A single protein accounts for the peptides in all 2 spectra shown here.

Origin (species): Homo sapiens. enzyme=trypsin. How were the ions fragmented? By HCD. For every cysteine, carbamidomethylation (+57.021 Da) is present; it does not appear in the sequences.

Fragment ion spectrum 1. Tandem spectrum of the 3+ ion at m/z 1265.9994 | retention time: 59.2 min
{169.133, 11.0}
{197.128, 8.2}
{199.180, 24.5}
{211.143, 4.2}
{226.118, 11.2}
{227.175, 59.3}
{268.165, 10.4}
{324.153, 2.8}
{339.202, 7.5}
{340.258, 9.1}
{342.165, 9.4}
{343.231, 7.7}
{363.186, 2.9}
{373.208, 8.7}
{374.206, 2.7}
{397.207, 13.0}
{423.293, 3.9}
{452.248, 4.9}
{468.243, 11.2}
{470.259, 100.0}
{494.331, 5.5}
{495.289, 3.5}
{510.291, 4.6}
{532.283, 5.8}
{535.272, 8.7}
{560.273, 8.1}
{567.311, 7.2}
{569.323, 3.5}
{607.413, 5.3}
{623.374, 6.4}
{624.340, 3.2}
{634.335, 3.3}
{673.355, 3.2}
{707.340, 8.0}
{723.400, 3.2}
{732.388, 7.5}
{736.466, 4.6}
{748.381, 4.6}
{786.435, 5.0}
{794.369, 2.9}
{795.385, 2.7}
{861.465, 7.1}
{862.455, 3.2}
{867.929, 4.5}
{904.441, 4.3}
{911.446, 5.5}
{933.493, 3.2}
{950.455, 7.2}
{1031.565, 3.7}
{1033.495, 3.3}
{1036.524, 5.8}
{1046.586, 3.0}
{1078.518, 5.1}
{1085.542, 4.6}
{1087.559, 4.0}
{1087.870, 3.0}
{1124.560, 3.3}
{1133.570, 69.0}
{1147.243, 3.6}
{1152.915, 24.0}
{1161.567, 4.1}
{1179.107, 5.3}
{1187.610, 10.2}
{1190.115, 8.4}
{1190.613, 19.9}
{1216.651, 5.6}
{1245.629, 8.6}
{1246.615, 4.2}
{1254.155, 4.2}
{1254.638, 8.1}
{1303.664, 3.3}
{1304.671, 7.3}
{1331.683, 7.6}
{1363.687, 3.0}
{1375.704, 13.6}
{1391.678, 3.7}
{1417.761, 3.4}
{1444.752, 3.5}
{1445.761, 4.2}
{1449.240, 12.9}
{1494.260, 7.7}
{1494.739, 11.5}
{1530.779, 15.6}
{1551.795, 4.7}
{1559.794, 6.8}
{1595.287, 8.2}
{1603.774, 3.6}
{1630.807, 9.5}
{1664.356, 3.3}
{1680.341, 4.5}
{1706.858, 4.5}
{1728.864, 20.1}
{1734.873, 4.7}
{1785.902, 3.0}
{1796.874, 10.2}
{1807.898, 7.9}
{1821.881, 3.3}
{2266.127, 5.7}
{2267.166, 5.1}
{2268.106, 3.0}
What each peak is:
  373.208 y3 +PEK
  470.259 y4 +P
  569.323 y5 +V
  732.388 y6 +Y
  904.441 y8 +GD
  1033.495 y9 +E
  1161.567 y10 +K
  1391.678 y12 +TE
  1734.873 y15 +PFV
  867.929 y15^2+
  1821.881 y16 +S
  911.446 y16^2+
  1036.524 y18^2+ +HL
  2266.127 y20 +PP
  1133.570 y20^2+
  1190.115 y21^2+ +L
  1254.155 y22^2+ +Q
  1303.664 y23^2+ +V
  1375.704 y25^2+ +SG
  1449.240 y26^2+ +F
  1530.779 y27^2+ +Y
  1595.287 y28^2+ +E
  1630.807 y29^2+ +A
  1680.341 y30^2+ +V
  1728.864 y31^2+ +P
  1152.915 y31^3+
  1190.613 y32^3+ +L
  227.175 b2 +LL
  340.258 b3 +L
  607.413 b6 +PVA
  736.466 b7 +E
  1046.586 b9 +YF
  1417.761 b13
  1031.565 b19^2+
  452.248 y4-18
  1124.560 y20-18^2+
  1245.629 y22-17^2+
  199.180 a2
  169.133 int. PV-28
  197.128 int. PV
  211.143 int. LP
  268.165 int. PVA
  324.153 int. PPE
  339.202 int. QLP
  397.207 int. PVAE
  423.293 int. LLPV
  532.283 int. PPHLS
  560.273 int. PVAEY
  707.340 int. PVAEYF
Call: LLLPVAEYFSGVQLPPHLSPFVTEKEGDYVPPEK (prob. 0.99)

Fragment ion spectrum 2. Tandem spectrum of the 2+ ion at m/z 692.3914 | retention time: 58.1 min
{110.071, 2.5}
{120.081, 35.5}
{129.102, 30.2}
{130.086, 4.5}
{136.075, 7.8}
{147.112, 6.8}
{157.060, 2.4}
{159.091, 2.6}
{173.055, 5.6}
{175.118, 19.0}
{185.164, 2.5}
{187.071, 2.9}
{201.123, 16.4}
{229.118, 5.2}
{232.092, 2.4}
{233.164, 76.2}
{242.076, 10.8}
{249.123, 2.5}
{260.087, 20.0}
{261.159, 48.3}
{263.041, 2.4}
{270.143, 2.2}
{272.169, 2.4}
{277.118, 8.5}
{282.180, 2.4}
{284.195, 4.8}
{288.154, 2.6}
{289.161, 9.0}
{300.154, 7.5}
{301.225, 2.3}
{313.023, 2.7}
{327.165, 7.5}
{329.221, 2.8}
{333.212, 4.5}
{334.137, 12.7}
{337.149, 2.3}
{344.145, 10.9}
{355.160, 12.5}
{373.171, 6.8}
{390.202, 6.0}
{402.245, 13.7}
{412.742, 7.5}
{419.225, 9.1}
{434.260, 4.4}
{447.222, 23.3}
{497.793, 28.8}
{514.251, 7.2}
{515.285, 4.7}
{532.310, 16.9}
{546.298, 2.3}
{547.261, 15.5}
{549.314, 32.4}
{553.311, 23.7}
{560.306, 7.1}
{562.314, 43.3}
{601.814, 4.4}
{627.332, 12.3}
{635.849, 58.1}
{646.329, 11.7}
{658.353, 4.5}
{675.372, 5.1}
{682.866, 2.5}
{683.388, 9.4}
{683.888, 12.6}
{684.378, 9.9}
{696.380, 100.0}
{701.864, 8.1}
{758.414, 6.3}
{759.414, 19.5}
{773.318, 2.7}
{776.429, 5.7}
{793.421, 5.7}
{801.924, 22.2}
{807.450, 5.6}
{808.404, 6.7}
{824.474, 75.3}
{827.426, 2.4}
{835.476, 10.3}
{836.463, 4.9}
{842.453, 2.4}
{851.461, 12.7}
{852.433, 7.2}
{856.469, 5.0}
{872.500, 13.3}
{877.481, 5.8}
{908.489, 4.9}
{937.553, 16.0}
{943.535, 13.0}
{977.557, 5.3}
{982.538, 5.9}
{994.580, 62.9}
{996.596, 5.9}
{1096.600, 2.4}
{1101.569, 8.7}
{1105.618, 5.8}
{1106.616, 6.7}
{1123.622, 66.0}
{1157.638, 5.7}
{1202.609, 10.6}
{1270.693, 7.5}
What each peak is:
  175.118 y1 +R
  289.161 y2 +N
  402.245 y3 +L
  549.314 y4 +F
  696.380 y5 +F
  824.474 y6 +K
  412.742 y6^2+
  937.553 y7 +L
  994.580 y8 +G
  497.793 y8^2+
  1123.622 y9 +E
  562.314 y9^2+
  1270.693 y10 +F
  635.849 y10^2+
  261.159 b2 +LF
  390.202 b3 +E
  447.222 b4 +G
  560.306 b5 +L
  835.476 b7 +KF
  982.538 b8 +F
  807.450 y6-17
  977.557 y8-17
  1105.618 y9-18
  553.311 y9-18^2+
  627.332 y10-17^2+
  233.164 a2
  419.225 a4
  532.310 a5
  683.388 precursor-18^2+
  187.071 int. EG
  249.123 int. FE-28
  277.118 int. FE
  300.154 int. EGL
  334.137 int. FEG
  120.081 imm(F)
  683.888 precursor-18^2+ isotope
  1106.616 y9-18 isotope
Call: LFEGLKFFLNR (prob. 0.99)

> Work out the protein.
Pescadillo homolog (PES1, O00541).

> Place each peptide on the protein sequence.
LFEGLKFFLNR (326-336), LLLPVAEYFSGVQLPPHLSPFVTEKEGDYVPPEK (406-439).

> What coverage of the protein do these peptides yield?
covered=45; length=588 residues; coverage=8%